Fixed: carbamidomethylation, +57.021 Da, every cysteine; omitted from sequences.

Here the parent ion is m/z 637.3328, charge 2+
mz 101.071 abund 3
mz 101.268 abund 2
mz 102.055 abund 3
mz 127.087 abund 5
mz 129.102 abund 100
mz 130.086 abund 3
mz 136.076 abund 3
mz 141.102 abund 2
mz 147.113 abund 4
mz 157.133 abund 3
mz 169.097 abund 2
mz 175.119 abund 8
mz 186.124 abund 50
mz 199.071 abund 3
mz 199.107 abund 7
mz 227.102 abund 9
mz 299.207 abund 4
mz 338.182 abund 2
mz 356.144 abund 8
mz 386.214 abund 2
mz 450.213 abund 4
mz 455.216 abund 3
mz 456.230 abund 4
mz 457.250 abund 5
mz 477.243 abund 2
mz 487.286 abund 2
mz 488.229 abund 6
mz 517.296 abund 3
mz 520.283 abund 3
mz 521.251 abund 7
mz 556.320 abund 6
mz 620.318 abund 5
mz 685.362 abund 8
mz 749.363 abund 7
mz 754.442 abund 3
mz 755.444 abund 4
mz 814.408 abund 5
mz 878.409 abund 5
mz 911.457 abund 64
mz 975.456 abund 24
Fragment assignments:
102.055,E immonium
175.119,y1
299.207,b3
386.214,y4-CH4SO
450.213,y4
456.230,y9-CH4SO^2+
457.250,y5-CH4SO
488.229,y9^2+
521.251,y5
556.320,y6-CH4SO
620.318,y6
685.362,y7-CH4SO
749.363,y7
814.408,y8-CH4SO
878.409,y8
911.457,y9-CH4SO
975.456,y9
Possible sequences:
  LGKPEEVAGM[Oxidation]AR - 99%
Modified residues: oxidation on M10
Elemental formula: C53H92N16O18S
Monoisotopic mass: 1272.6496 Da
Explained intensity: 42%
Bonds covered: 7 of 11
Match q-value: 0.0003
Protein match: 3-oxoacyl-[acyl-carrier-protein] reductase (FABG, B7G1R8)
Position in protein: 216-227
Measured neutral mass: 1272.651 Da
Order taken from the database: L1-K3, G9-A11

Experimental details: This sample is of Phaeodactylum tricornutum origin. The proteins were cleaved with trypsin. The fragmentation method was HCD, and the measurements were made on Q Exactive HF.